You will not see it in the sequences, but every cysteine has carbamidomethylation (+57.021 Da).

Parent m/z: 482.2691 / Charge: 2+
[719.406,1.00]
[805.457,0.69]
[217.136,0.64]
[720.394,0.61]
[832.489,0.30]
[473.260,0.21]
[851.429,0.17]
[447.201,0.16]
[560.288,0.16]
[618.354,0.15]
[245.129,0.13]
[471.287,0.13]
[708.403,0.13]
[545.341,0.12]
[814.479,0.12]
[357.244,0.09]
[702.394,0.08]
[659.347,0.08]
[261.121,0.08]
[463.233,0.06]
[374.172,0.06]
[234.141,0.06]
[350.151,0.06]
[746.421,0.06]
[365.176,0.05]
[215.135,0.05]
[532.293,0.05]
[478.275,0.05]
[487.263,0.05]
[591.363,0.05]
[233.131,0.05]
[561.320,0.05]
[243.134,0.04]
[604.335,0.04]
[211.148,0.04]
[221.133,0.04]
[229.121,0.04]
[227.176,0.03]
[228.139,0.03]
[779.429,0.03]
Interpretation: MLTFNPIK, probability 0.99
PTMs: none | Elemental formula: C45H74N10O11S | Calculated monoisotopic mass: 962.5259 Da | Matched intensity: 47% | Cleavages seen: 5 of 7 | Residues whose order the peaks leave open: P6-K8
Peaks accounted for: 215.135 -> int. LT; 217.136 -> a(2); 245.129 -> b(2); 357.244 -> y(3); 471.287 -> y(4); 473.260 -> precursor-H2O++; 618.354 -> y(5); 719.406 -> y(6); 814.479 -> y(7)-H2O; 832.489 -> y(7)

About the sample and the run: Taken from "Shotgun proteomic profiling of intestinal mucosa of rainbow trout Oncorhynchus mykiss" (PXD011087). The sample was prepared from Oncorhynchus mykiss. Experimental condition: material: posterior intestinal mucosa; treatment: Yersinia ruckeri biotype 2 (A7959-11) bath exposure; time: 3 days post exposure; extract: FASP tryptic digest. Enzyme: trypsin. For these measurements the instrument was TripleTOF 5600.